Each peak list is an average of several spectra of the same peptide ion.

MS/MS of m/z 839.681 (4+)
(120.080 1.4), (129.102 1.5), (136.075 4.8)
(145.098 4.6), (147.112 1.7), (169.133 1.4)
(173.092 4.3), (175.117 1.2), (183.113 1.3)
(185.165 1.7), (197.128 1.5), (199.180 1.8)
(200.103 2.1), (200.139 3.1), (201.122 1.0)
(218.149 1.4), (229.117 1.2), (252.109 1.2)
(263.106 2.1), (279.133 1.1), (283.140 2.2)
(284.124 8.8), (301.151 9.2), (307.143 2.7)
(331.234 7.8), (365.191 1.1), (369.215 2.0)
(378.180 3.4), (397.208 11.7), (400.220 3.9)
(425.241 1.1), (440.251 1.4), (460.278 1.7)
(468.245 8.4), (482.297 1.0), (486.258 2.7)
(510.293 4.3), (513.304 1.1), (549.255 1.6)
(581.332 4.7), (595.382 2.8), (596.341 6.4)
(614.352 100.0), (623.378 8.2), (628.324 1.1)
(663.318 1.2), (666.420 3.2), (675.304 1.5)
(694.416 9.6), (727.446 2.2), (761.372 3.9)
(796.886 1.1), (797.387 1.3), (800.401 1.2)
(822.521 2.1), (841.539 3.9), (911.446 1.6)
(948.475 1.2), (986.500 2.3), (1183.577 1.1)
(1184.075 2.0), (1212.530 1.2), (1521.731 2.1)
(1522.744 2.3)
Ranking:
* TAQVIILNHPGQISAGYAPVLDC[Carbamidomethyl]HTAHIAC[Carbamidomethyl]K - very high
PTMs: carbamidomethylation on C23 and carbamidomethylation on C30
Formula: C147H235N43O43S2
Theoretical neutral mass: 3354.6965 Da
Matched intensity: 25%
Cleavages seen: 14 of 30
Order not shown by the fragments: T1-A2, I6-H9, P10-Y17, P19-L21, C23-H24, T25-A26, H27-I28
Identified fragments:
(120.080 1.4) (unknown), (129.102 1.5) (y1-H2O), (136.075 4.8) (imm(Y))
(145.098 4.6) (a2), (147.112 1.7) (y1), (169.133 1.4) (unknown)
(173.092 4.3) (b2), (175.117 1.2) (unknown), (183.113 1.3) (unknown)
(185.165 1.7) (unknown), (197.128 1.5) (unknown), (199.180 1.8) (unknown)
(200.103 2.1) (unknown), (200.139 3.1) (unknown), (201.122 1.0) (unknown)
(218.149 1.4) (unknown), (229.117 1.2) (unknown), (252.109 1.2) (unknown)
(263.106 2.1) (unknown), (279.133 1.1) (unknown), (283.140 2.2) (b3-H2O)
(284.124 8.8) (b3-NH3), (301.151 9.2) (b3), (307.143 2.7) (y2)
(331.234 7.8) (unknown), (365.191 1.1) (LNH internal), (369.215 2.0) (unknown)
(378.180 3.4) (y3), (397.208 11.7) (unknown), (400.220 3.9) (b4)
(425.241 1.1) (PVLD internal), (440.251 1.4) (unknown), (460.278 1.7) (unknown)
(468.245 8.4) (unknown), (482.297 1.0) (unknown), (486.258 2.7) (unknown)
(510.293 4.3) (unknown), (513.304 1.1) (b5), (549.255 1.6) (y9++)
(581.332 4.7) (unknown), (595.382 2.8) (unknown), (596.341 6.4) (unknown)
(614.352 100.0) (unknown), (623.378 8.2) (unknown), (628.324 1.1) (y5)
(663.318 1.2) (unknown), (666.420 3.2) (unknown), (675.304 1.5) (unknown)
(694.416 9.6) (unknown), (727.446 2.2) (unknown), (761.372 3.9) (y13++)
(796.886 1.1) (y14++), (797.387 1.3) (y14++ isotope), (800.401 1.2) (y7)
(822.521 2.1) (unknown), (841.539 3.9) (unknown), (911.446 1.6) (unknown)
(948.475 1.2) (y26+++), (986.500 2.3) (unknown), (1183.577 1.1) (y22++)
(1184.075 2.0) (y22++ isotope), (1212.530 1.2) (y10), (1521.731 2.1) (y13)
(1522.744 2.3) (y13 isotope)

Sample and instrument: The sample is from Escherichia coli. Frag. method: HCD.